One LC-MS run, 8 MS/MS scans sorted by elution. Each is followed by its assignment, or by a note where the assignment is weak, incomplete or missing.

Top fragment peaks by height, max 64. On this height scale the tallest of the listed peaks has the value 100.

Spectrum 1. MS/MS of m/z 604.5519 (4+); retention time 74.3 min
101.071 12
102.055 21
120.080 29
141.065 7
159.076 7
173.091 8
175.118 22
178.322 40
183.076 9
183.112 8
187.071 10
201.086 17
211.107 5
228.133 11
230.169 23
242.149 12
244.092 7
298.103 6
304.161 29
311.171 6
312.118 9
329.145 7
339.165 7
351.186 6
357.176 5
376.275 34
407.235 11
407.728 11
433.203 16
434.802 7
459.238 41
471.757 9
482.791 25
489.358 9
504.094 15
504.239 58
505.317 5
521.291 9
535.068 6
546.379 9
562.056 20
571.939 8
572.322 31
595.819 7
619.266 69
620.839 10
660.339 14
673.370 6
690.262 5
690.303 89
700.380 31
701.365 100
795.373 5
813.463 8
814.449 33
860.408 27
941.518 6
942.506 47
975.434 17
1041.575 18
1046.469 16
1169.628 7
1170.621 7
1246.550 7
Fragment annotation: 101.071 is imm(Q); 102.055 is imm(E); 159.076 is internal AD-CO; 173.091 is internal AE-CO; 175.118 is y1; 183.076 is internal AE-H2O; 187.071 is internal AD; 201.086 is internal AE; 228.133 is internal QV; 230.169 is cleaved tag; 242.149 is internal LQ; 244.092 is internal ADG; 304.161 is y2; 329.145 is internal QAE; 357.176 is internal ADGL; 433.203 is y3; 459.238 is b2; 504.239 is y4; 572.322 is b3; 619.266 is y5; 673.370 is a4; 690.303 is y6; 701.365 is b4; 814.449 is b5; 860.408 is y8; 942.506 is b6; 975.434 is y9; 1041.575 is b7; 1046.469 is y10; 1169.628 is b8; 1246.550 is y12
Leading candidate: [TMT6plex]-NDLQ[Deamidated]LQVQAEADGLADAEER
Certainty: 0.95
Residues the ladder does not order: N1-D2, A9-E10, G13-L14

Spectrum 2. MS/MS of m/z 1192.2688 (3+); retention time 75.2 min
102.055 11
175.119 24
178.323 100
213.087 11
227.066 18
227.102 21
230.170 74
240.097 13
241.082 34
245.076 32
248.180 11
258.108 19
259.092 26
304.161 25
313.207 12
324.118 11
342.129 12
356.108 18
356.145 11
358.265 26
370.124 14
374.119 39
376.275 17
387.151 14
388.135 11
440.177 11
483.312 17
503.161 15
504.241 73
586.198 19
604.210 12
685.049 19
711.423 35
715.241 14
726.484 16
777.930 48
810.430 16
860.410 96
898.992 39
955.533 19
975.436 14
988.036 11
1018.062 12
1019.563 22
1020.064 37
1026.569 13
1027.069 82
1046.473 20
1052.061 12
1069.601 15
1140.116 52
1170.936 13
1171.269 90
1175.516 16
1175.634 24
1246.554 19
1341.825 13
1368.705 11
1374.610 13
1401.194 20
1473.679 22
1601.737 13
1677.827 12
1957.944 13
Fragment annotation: 102.055 is imm(E); 175.119 is y1; 230.170 is cleaved tag; 258.108 is internal ADA; 304.161 is y2; 387.151 is internal AEAD; 504.241 is y4; 810.430 is b10^2; 860.410 is y8; 975.436 is y9; 1046.473 is y10; 1175.516 is y11; 1246.554 is y12; 1374.610 is y13; 1473.679 is y14; 1601.737 is y15
Leading candidate: [TMT6plex]-MVALMQ[Deamidated]EK[TMT6plex]NDLQLQVQAEADGLADAEER
Certainty: 0.35
Other contenders: [TMT6plex]-MVALMQEK[TMT6plex]N[Deamidated]DLQLQVQAEADGLADAEER (0.30)
The peaks do not settle the modification site.

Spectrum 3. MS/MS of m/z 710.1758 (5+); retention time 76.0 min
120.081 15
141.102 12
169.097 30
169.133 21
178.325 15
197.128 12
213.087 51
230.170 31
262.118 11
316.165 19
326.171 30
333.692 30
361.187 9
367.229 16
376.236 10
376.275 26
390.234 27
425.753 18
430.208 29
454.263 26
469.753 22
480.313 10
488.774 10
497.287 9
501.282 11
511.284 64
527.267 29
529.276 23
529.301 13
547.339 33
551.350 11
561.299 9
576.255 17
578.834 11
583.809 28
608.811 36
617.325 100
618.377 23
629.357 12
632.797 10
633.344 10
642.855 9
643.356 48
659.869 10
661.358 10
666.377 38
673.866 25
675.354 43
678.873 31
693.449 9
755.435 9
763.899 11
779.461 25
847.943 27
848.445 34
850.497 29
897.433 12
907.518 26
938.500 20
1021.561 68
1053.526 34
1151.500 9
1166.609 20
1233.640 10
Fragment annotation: 120.081 is imm(F); 141.102 is internal PA-CO; 169.097 is internal PA; 169.133 is internal PV-CO; 197.128 is internal PV; 213.087 is internal PD; 230.170 is cleaved tag; 262.118 is internal FN; 316.165 is internal PAF; 326.171 is internal PDL; 333.692 is b4^2; 361.187 is internal FNV; 367.229 is b1; 376.275 is y1; 390.234 is b5^2; 425.753 is b6^2; 430.208 is internal PAFN; 454.263 is b7^2; 469.753 is y8-H3PO4^2; 480.313 is b2; 511.284 is b8^2; 527.267 is y9-H3PO4^2; 529.276 is internal PAFNV; 547.339 is y3; 551.350 is b3; 576.255 is y9^2; 583.809 is y10-H3PO4^2; 608.811 is b10-NH3^2; 617.325 is b10^2; 618.377 is y4; 632.797 is y10^2; 633.344 is y11-H3PO4^2; 666.377 is b4; 673.866 is b11^2; 755.435 is y5; 763.899 is y13-H3PO4^2; 779.461 is b5; 847.943 is y15-H3PO4^2; 848.445 is y15-H3PO4^2 13C; 850.497 is b6; 907.518 is b7; 938.500 is y8-H3PO4; 1021.561 is b8; 1053.526 is y9-H3PO4; 1151.500 is y9; 1166.609 is y10-H3PO4; 1233.640 is b10
Leading candidate: [TMT6plex]-HIADLAGNPDLVLPVPAFNVIN[Deamidated]GGS[Phospho]HAGNK[TMT6plex]
Certainty: 0.90
Residues the ladder does not order: P9-D10, V12-V20, N22-S25, G28-N29

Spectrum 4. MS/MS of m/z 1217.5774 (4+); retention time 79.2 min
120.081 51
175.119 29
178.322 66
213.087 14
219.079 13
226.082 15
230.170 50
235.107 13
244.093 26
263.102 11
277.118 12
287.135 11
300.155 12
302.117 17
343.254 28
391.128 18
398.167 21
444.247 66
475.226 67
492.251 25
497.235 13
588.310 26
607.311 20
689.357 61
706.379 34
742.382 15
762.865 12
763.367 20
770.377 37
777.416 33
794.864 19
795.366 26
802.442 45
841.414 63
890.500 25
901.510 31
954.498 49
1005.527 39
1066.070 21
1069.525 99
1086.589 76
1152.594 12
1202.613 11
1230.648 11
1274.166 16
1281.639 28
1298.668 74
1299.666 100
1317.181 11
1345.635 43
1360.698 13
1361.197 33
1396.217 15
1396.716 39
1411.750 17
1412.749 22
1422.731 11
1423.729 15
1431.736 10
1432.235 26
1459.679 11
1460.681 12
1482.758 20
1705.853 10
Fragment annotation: 120.081 is imm(F); 175.119 is y1; 230.170 is cleaved tag; 287.135 is y2-NH3; 300.155 is internal ALD; 343.254 is b1; 398.167 is internal PDGQ; 475.226 is y4; 492.251 is b2; 497.235 is internal PDGQV; 588.310 is y5; 689.357 is y6; 706.379 is y13^2; 802.442 is y7; 901.510 is y8; 1066.070 is y17-NH3^2; 1086.589 is y10; 1230.648 is y20-NH3^2; 1281.639 is y12-NH3; 1298.668 is y12; 1299.666 is y12 13C; 1317.181 is y22-H3PO4^2; 1360.698 is y23-H3PO4^2; 1361.197 is y23-H3PO4^2 13C; 1396.217 is y24-H3PO4^2; 1396.716 is y24-H3PO4^2 13C; 1411.750 is y13; 1412.749 is y13 13C; 1431.736 is y25-H3PO4^2; 1432.235 is y25-H3PO4^2 13C
Leading candidate: [TMT6plex]-LC[Methylthio]YVALDFEQEM[Oxidation]ATAASSS[Phospho]SLEK[TMT6plex]SYELPDGQVITIGNER as its M+2 isotope
Certainty: 0.20
Other contenders: [TMT6plex]-LC[Methylthio]YVALDFEQEM[Oxidation]ATAASS[Phospho]SSLEK[TMT6plex]SYELPDGQVITIGNER as its M+2 isotope (0.20); [TMT6plex]-LC[Methylthio]YVALDFEQEM[Oxidation]ATAASSSS[Phospho]LEK[TMT6plex]SYELPDGQVITIGNER as its M+2 isotope (0.15); [TMT6plex]-LC[Methylthio]YVALDFEQEM[Oxidation]ATAASSSSLEK[TMT6plex]S[Phospho]YELPDGQVITIGNER as its M+2 isotope (0.15)
The peaks do not settle the modification site.

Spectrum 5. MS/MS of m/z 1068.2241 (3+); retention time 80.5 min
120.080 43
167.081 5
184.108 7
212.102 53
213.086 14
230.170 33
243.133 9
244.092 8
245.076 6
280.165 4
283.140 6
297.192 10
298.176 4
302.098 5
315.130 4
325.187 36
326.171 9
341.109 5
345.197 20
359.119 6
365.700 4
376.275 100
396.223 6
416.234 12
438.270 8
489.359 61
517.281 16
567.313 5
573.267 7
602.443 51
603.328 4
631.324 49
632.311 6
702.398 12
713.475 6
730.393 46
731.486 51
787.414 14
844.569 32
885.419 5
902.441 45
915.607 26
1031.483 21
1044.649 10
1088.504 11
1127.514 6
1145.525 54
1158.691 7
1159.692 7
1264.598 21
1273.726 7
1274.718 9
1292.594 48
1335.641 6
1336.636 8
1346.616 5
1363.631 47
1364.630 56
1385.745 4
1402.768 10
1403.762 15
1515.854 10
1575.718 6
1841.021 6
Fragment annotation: 120.080 is imm(F); 184.108 is internal PN-CO; 212.102 is internal PN; 230.170 is cleaved tag; 243.133 is internal LE; 244.092 is internal NE; 245.076 is internal DE; 283.140 is internal APN; 302.098 is internal GDE; 315.130 is internal NEA; 325.187 is internal PNI; 341.109 is internal EN[Deamidated]N-H2O; 345.197 is b1; 359.119 is internal EN[Deamidated]N; 376.275 is y1; 396.223 is internal APNI; 416.234 is b2; 438.270 is internal PNIL; 489.359 is y2; 517.281 is b3; 567.313 is internal PNILE; 602.443 is y3; 603.328 is a4; 631.324 is b4; 702.398 is a5; 713.475 is y4-H2O; 730.393 is b5; 731.486 is y4; 787.414 is b6; 844.569 is y5; 885.419 is b7-NH3; 902.441 is b7; 915.607 is y6; 1031.483 is b8; 1044.649 is y7; 1088.504 is b9; 1127.514 is b10-H2O; 1145.525 is b10; 1158.691 is y8; 1159.692 is y8 13C; 1264.598 is a11; 1273.726 is y9; 1292.594 is b11; 1335.641 is a12; 1336.636 is a12 13C; 1346.616 is b12-NH3; 1363.631 is b12; 1364.630 is b12 13C; 1385.745 is y10-NH3; 1402.768 is y10; 1403.762 is y10 13C; 1515.854 is y11
Leading candidate: [TMT6plex]-DATNVGDEGGFAPNILEN[Deamidated]NEALELLK[TMT6plex]
Certainty: 0.70
Other contenders: [TMT6plex]-DATNVGDEGGFAPNILENN[Deamidated]EALELLK[TMT6plex] (0.20)
The peaks do not settle the modification site.

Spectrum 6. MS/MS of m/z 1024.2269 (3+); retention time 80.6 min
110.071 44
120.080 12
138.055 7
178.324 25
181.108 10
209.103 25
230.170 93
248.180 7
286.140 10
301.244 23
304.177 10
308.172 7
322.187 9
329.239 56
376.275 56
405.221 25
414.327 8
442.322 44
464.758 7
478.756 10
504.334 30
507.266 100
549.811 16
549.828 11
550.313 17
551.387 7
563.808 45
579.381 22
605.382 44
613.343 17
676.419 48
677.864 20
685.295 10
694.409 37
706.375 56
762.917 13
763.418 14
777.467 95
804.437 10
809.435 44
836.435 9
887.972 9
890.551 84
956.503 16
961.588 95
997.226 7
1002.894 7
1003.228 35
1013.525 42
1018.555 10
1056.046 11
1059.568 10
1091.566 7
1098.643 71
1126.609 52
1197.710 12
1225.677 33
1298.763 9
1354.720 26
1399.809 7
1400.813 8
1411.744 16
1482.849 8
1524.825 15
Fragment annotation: 110.071 is imm(H); 120.080 is imm(F); 181.108 is internal HA-CO; 209.103 is internal HA; 230.170 is cleaved tag; 286.140 is internal VEG; 301.244 is a1; 308.172 is internal VHA; 322.187 is internal HAI; 329.239 is b1; 376.275 is y1; 405.221 is b5^2; 414.327 is a2; 442.322 is b2; 478.756 is b6^2; 504.334 is y2; 507.266 is b7^2; 549.828 is y8^2; 551.387 is a3; 563.808 is b8^2; 579.381 is b3; 605.382 is y3; 613.343 is b9^2; 676.419 is y4; 677.864 is b10^2; 694.409 is b4; 706.375 is b11^2; 762.917 is b12^2; 763.418 is b12^2 13C; 777.467 is y5; 809.435 is b5; 836.435 is b13^2; 890.551 is y6; 956.503 is b6; 961.588 is y7; 1002.894 is precursor-CH4SO^3; 1013.525 is b7; 1018.555 is precursor-NH3^3; 1098.643 is y8; 1126.609 is b8; 1197.710 is y9; 1225.677 is b9; 1298.763 is y10; 1354.720 is b10; 1399.809 is y11; 1400.813 is y11 13C; 1411.744 is b11; 1482.849 is y12-CH4SO; 1524.825 is b12
Leading candidate: [TMT6plex]-VIHDN[Deamidated]FGIVEGLM[Oxidation]TTVHAITATQK[TMT6plex]
Certainty: 0.99
Residues the ladder does not order: none

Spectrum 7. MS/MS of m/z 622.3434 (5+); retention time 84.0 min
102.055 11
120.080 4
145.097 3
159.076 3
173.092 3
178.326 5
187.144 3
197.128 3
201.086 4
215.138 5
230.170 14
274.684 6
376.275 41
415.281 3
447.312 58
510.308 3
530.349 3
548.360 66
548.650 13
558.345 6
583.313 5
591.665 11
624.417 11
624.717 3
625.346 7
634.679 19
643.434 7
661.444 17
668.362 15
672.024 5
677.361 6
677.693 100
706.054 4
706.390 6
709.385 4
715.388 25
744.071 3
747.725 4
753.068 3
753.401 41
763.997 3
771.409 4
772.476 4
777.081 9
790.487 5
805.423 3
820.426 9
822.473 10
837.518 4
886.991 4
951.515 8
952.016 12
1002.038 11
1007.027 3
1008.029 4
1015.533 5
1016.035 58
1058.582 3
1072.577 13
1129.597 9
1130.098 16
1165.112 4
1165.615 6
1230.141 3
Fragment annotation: 102.055 is imm(E); 230.170 is cleaved tag; 274.684 is y3^2; 376.275 is y1; 415.281 is b3^2; 447.312 is y2; 530.349 is y3-H2O; 548.360 is y3; 643.434 is y4-H2O; 661.444 is y4; 772.476 is y5-H2O; 790.487 is y5
Leading candidate: [TMT6plex]-IK[TMT6plex]EVTERAEDEEEINAELTAK[TMT6plex] as its M+3 isotope
Certainty: 0.70
Other contenders: [TMT6plex]-IK[TMT6plex]EVTERAEDEEEIN[Deamidated]AELTAK[TMT6plex] as its M+2 isotope (0.15)
A deamidated peptide is hard to tell from a heavier isotope of the unmodified one.

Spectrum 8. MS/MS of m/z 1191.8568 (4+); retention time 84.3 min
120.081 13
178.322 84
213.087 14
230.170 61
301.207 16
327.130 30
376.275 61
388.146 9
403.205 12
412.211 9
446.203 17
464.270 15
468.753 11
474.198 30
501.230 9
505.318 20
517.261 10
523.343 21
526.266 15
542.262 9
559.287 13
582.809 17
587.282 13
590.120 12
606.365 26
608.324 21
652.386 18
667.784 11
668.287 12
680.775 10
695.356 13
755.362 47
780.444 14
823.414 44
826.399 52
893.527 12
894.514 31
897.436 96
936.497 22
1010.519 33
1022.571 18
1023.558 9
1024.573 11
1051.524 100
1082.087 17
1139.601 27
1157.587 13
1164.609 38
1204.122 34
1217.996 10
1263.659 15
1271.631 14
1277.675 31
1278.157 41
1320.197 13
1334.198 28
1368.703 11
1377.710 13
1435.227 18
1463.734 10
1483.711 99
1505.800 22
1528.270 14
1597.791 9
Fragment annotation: 120.081 is imm(F); 213.087 is internal PD; 230.170 is cleaved tag; 301.207 is b1; 327.130 is internal PDN; 376.275 is y1; 388.146 is internal SN[Deamidated]GQ; 464.270 is b2; 474.198 is internal PDNF; 505.318 is y2; 587.282 is internal PDNFI; 606.365 is y3; 608.324 is b4; 695.356 is b5; 755.362 is y4; 823.414 is b6; 826.399 is y5; 897.436 is y6; 936.497 is b7; 1010.519 is y7; 1024.573 is b15^2; 1051.524 is b8; 1082.087 is b16^2; 1139.601 is b17^2; 1157.587 is y8; 1164.609 is b9; 1204.122 is b18^2; 1271.631 is y9; 1334.198 is b20^2; 1368.703 is b21-H2O^2; 1377.710 is b21^2; 1435.227 is b22^2; 1463.734 is b23^2; 1483.711 is y11; 1505.800 is b12; 1528.270 is y23-H2O^2
Leading candidate: [TMT6plex]-AYSGSQIDILIDQGK[TMT6plex]DDEFLSN[Deamidated]GQLLPDNFIAAC[Methylthio]TEK[TMT6plex] as its M+1 isotope
Certainty: 0.85
Residues the ladder does not order: S3-G4, L10-D12, Q13-K15, F19-L20, Q24-L26, P27-D28

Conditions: The sample analysed here came from Mus musculus. Sample details: strain: C57BL/6J; material: quadriceps muscle; extract: TiO2 phosphopeptide enrichment (acetyl-lysine flow-through); sex: female; mixed groups: young, aged, aged + Corylin, pooled reference. Digestion was done with trypsin. Spectrometer: Orbitrap Fusion Lumos.